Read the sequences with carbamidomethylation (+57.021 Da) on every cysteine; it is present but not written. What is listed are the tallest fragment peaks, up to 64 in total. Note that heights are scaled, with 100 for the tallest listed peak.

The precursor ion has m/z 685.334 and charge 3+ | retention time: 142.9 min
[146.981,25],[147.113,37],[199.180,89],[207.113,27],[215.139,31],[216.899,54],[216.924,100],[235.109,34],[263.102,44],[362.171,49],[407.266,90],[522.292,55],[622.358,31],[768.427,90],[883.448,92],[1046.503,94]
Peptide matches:
- FGIGTFGQEAYDFVDFLK 0.90
Modifications: none | Molecular formula: C99H136N20O28 | Calculated monoisotopic mass: 2052.9833 Da | Cleavages seen: 6 of 17 | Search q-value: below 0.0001 | Protein: 4-alpha-glucanotransferase (malQ, A0AAX1K2T7) | Species: Streptococcus mutans
What each peak is:
[146.981,25] "none",[147.113,37] "y(1)",[199.180,89] "none",[207.113,27] "internal-AY-CO",[215.139,31] "none",[216.899,54] "none",[216.924,100] "none",[235.109,34] "internal-AY",[263.102,44] "internal-DF",[362.171,49] "internal-DFV",[407.266,90] "y(3)",[522.292,55] "y(4)",[622.358,31] "none",[768.427,90] "y(6)",[883.448,92] "y(7)",[1046.503,94] "y(8)"

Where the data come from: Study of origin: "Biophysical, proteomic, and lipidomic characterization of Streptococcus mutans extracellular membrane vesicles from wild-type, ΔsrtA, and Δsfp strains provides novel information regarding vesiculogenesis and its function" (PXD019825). Derived from Streptococcus mutans serotype C. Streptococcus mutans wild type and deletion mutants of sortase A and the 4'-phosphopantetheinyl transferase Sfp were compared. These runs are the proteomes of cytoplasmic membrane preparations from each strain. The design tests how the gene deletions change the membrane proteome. Sample details: material: cytoplasmic membrane; medium: Terleckyj defined medium; genotype: srtA deletion. Protease used: trypsin. These spectra were measured on Q Exactive HF.